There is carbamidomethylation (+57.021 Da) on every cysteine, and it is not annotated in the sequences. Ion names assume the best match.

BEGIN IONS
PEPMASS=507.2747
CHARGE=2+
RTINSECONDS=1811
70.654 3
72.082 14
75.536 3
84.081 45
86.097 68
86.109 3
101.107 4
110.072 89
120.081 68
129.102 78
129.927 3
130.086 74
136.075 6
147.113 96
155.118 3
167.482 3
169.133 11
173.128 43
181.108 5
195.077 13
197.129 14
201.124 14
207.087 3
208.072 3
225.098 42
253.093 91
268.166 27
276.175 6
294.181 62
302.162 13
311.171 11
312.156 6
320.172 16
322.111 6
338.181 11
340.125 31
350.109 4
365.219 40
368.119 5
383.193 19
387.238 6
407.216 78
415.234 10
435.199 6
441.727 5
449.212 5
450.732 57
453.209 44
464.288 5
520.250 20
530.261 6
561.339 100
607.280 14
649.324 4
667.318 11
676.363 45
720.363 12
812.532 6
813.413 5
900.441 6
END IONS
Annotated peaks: 147.113 -> y1 +K | 294.181 -> y2 +F | 365.219 -> y3 +A | 464.288 -> y4 +V | 561.339 -> y5 +P | 676.363 -> y6 +D | 407.216 -> y7^2+ +H | 450.732 -> y8^2+ +S | 201.124 -> b2 +LS | 338.181 -> b3 +H | 453.209 -> b4 +D | 649.324 -> b6 +PV | 720.363 -> b7 +A | 129.102 -> y1-H2O | 130.086 -> y1-NH3 | 441.727 -> y8-H2O^2+ | 320.172 -> b3-H2O | 435.199 -> b4-H2O | 173.128 -> a2 | 169.133 -> int. PV-CO | 197.129 -> int. PV | 207.087 -> int. SH-H2O | 225.098 -> int. SH | 253.093 -> int. HD | 268.166 -> int. PVA | 312.156 -> int. DPV | 340.125 -> int. SHD | 383.193 -> int. DPVA | 415.234 -> int. PVAF | 449.212 -> int. HDPV | 72.082 -> immonium V | 84.081 -> immonium K-NH3 | 86.097 -> immonium L/I | 101.107 -> immonium K | 110.072 -> immonium H | 120.081 -> immonium F
Candidate peptides:
1) LSHDPVAFK [almost certain, 99%]
Molecular formula: C47H72N12O13
Theoretical neutral mass: 1012.5342 Da
Bonds covered: 8 of 8
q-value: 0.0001
Neutral mass: 1012.535 Da

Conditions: Taxonomy: Dreissena polymorpha. Proteins were digested with trypsin. Spectrometer: Q Exactive HF.